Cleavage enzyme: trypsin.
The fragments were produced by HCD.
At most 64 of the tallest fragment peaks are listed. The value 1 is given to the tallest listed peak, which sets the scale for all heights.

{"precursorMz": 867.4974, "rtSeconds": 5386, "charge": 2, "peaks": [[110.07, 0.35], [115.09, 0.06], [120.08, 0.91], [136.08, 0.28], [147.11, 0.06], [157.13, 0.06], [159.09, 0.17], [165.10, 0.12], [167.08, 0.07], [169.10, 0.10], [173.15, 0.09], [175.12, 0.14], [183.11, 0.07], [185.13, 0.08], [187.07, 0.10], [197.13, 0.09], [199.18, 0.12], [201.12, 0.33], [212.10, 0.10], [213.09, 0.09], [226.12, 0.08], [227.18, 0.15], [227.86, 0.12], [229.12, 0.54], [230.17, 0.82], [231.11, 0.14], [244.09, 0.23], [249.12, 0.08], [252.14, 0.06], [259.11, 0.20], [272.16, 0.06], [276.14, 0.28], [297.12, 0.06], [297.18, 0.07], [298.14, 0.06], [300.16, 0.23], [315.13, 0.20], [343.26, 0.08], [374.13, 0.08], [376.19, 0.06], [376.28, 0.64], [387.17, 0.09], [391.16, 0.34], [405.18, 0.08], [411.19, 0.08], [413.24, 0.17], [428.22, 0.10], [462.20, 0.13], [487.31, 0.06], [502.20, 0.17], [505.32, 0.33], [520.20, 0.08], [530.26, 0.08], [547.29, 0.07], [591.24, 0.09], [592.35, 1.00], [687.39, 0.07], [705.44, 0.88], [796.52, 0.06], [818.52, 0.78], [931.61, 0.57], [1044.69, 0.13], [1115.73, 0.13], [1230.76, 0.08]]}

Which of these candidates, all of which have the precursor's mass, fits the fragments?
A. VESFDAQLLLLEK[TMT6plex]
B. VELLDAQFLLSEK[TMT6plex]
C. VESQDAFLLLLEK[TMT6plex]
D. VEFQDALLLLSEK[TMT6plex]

Result: D, VEFQDALLLLSEK[TMT6plex]. b and y ion matches: 3 for A, 6 for B, 3 for C and 11 for D.

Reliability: 0.99
Identified fragments:
imm. F: 120.08
int(AL-CO): 157.13
int(AL): 185.13
int(DA): 187.07
int(LL-CO): 199.18
a2: 201.12
int(LL): 227.18
b2: 229.12
tag ion: 230.17
int(QD): 244.09
int(FQ): 276.14
int(DAL): 300.16
int(QDA): 315.13
b3: 376.19
y1: 376.28
int(EFQ-H2O): 387.17
int(FQD): 391.16
int(EFQ): 405.18
int(DALL): 413.24
int(QDAL): 428.22
int(FQDA): 462.20
y2-H2O: 487.31
y2: 505.32
int(EFQD): 520.20
y3: 592.35
y4: 705.44
y5: 818.52
y6: 931.61
y7: 1044.69
y8: 1115.73
y9: 1230.76